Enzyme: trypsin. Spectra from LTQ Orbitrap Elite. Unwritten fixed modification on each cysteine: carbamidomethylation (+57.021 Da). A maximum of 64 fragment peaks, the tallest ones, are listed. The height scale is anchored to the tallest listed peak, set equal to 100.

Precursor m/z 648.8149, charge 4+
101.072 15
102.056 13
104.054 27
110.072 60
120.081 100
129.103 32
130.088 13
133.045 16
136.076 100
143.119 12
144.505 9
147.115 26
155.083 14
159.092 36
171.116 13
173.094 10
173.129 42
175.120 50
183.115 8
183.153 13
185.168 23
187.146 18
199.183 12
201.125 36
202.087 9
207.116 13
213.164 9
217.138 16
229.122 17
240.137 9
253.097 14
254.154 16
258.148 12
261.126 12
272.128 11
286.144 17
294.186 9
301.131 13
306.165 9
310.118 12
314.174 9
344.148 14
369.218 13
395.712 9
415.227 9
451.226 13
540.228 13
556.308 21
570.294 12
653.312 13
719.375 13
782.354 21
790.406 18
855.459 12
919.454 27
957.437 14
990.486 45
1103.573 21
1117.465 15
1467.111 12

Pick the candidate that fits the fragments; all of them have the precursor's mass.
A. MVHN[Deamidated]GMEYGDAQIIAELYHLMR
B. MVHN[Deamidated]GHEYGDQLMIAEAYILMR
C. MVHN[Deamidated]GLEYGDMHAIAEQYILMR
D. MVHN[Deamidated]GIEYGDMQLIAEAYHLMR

MVHN[Deamidated]GIEYGDMQLIAEAYHLMR, candidate D.

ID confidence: 0.90
Peak annotations:
Q immonium: 101.072
E immonium: 102.056
M immonium: 104.054
H immonium: 110.072
Y immonium: 136.076
y1: 175.120
AEA internal: 272.128
N[Deamidated]GI internal: 286.144
y2: 306.165
HN[Deamidated]G internal: 310.118
IAE internal: 314.174
y6 2+: 395.712
y7-H2O 2+: 451.226
b5: 540.228
y4: 556.308
b6: 653.312
y5: 719.375
b7: 782.354
y6: 790.406
y7: 919.454
y8: 990.486
y9: 1103.573
b10: 1117.465